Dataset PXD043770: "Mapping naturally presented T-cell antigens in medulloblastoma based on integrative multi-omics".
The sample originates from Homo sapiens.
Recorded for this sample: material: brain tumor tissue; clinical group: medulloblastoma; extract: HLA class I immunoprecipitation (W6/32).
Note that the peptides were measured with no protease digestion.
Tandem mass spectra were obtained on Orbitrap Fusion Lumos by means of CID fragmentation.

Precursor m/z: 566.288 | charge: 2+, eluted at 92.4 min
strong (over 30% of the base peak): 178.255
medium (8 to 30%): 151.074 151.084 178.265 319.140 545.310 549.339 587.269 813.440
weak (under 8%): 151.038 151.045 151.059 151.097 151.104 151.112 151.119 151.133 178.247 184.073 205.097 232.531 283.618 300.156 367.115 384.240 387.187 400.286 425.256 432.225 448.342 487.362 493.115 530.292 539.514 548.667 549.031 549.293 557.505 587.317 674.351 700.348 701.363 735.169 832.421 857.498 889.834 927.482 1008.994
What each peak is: 205.097 = y1, 300.156 = b3, 319.140 = y2, 387.187 = b4, 432.225 = y3, 545.310 = y4, 587.269 = b6, 674.351 = y5, 700.348 = b7, 813.440 = b8, 832.421 = y7, 927.482 = b9
Top candidate: DAISAELLNW
Certainty: confident
Modifications: none
Formula: C51H78N12O17
Theoretical neutral mass: 1130.5608 Da
Matched intensity: 27%
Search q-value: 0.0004